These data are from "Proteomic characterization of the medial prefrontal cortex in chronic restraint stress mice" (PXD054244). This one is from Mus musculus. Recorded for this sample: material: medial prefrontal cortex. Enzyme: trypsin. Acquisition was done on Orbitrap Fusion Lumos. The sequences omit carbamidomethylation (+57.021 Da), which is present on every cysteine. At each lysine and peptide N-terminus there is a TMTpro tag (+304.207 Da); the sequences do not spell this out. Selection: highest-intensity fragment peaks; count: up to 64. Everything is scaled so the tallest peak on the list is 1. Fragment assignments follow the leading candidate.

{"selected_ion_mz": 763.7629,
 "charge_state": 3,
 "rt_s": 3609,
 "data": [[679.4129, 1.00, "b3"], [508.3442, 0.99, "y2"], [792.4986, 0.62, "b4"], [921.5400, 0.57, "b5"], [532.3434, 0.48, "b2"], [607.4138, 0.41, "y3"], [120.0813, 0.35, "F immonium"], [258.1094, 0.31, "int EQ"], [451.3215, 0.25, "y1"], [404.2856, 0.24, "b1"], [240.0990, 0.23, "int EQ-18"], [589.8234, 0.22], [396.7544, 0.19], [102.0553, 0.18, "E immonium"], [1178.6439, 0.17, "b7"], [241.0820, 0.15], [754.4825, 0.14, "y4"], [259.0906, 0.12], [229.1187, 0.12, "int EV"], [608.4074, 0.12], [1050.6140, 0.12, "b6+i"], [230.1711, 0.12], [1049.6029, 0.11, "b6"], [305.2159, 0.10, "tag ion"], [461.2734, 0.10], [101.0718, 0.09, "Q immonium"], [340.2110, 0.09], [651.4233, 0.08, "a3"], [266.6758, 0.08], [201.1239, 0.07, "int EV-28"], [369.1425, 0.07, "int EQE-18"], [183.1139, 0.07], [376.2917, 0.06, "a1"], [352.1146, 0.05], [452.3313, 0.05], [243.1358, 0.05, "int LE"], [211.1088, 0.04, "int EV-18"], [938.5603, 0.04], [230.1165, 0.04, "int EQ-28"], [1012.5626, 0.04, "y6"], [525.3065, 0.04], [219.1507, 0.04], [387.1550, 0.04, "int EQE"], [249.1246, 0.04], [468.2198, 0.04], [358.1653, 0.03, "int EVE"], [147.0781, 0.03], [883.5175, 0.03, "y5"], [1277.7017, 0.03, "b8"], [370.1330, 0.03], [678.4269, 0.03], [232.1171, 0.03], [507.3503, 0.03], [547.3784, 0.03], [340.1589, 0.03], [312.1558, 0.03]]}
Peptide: VQFLEQEVEEFVGK
Estimated probability: 0.99
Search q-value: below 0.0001; From protein: BAG family molecular chaperone regulator 4 (Bag4, Q8CI61); Residues: 390-403; Neutral mass: 2288.267 Da; Order taken from the database: none